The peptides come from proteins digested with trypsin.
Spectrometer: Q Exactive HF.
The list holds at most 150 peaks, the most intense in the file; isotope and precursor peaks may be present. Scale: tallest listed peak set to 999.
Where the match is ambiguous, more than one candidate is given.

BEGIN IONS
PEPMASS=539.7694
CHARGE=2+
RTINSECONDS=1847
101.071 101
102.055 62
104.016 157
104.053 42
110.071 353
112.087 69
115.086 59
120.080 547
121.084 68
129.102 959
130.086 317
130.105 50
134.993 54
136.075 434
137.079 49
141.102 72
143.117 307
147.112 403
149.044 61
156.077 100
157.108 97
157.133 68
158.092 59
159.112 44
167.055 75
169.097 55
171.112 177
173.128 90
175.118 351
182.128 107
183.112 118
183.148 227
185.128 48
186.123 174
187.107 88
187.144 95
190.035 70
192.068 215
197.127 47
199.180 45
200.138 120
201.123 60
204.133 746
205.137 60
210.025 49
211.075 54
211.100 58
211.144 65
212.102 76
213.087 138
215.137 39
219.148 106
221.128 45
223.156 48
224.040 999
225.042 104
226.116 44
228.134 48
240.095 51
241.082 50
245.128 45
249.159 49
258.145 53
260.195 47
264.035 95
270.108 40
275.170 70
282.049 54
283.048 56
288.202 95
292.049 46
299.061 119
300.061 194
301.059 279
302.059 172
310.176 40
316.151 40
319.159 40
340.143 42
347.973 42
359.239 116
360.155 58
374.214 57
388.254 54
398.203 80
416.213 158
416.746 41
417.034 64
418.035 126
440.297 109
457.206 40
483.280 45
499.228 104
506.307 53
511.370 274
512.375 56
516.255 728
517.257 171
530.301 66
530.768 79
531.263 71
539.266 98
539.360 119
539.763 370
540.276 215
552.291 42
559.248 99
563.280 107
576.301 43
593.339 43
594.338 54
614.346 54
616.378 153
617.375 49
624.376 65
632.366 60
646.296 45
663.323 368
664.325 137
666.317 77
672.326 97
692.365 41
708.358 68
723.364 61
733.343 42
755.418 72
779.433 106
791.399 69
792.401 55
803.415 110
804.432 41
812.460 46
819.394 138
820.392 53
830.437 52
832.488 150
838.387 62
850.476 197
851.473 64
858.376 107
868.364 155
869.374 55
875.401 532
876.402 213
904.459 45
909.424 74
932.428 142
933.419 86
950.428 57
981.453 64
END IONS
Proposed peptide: RPFDFPDGK (high, 99%)
Mods: none; Calculated monoisotopic mass: 1077.5243 Da; Share of listed intensity explained: 37%; Backbone bonds with an ion: 5 of 8; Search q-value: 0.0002; Measured neutral mass: 1077.524 Da
Explained peaks: 147.112 y_1; 204.133 y_2; 319.159 y_3; 416.213 y_4; 563.280 y_5; 516.255 b_4; 663.323 b_5; 875.401 b_7; 932.428 b_8; 129.102 y_1-H2O; 130.086 y_1-NH3; 186.123 y_2-H2O; 187.107 y_2-NH3; 398.203 y_4-H2O; 499.228 b_4-NH3; 646.296 b_5-NH3; 858.376 b_7-NH3; 530.768 precursor-H2O^2+; 539.763 precursor^2+; 270.108 int(PDG); 360.155 int(PFD); 112.087 R-NH3 immonium; 120.080 F immonium; 121.084 F immonium M+1; 130.105 y_1-H2O M+1; 205.137 y_2 M+1; 517.257 b_4 M+1; 664.325 b_5 M+1; 876.402 b_7 M+1